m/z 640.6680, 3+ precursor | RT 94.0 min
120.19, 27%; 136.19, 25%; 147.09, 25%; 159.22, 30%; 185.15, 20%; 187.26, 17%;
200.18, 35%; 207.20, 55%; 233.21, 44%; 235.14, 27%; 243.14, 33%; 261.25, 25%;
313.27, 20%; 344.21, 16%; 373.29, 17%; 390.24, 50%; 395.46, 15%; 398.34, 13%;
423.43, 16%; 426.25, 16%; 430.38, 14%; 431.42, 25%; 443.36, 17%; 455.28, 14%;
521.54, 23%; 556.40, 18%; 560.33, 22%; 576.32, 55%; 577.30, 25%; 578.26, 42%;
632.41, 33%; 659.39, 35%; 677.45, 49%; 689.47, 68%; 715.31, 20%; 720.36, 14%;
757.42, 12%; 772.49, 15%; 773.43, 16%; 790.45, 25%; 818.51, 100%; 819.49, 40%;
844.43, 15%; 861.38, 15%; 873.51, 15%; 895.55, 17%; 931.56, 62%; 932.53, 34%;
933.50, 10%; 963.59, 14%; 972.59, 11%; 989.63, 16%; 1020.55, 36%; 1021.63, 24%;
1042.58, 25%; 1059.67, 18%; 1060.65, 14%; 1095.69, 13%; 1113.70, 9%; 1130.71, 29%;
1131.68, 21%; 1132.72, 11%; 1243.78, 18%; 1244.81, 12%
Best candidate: SFTNQVIAQLELWNEK 99%
Elemental formula: C87H134N22O27
Calculated monoisotopic mass: 1918.9789 Da
Explained intensity: 60%
Bonds covered: 11 of 15
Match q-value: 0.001
Residues the ladder does not order: S1-F2, T3-Q5, N14-E15
Assigned peaks:
120.19  imm(F)
147.09  y1
159.22  imm(W)
207.20  a2
235.14  b2
390.24  y3
431.42  b8^2+
560.33  b5-H2O
576.32  y4
577.30  y4 iso1
578.26  b5
659.39  b6-H2O
677.45  b6
689.47  y5
772.49  b7-H2O
773.43  b7-NH3
790.45  b7
818.51  y6
819.49  y6 iso1
861.38  b8
931.56  y7
932.53  y7 iso1
989.63  b9
1042.58  y8-NH3
1059.67  y8
1060.65  y8 iso1
1130.71  y9
1131.68  y9 iso1
1243.78  y10
1244.81  y10 iso1

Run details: Origin (species): Arabidopsis thaliana. Experimental condition: material: seedlings; time: 10 days old. The enzyme used for digestion was trypsin. Spectra from Orbitrap Fusion. Expect fragment mass errors of up to 0.5 m/z.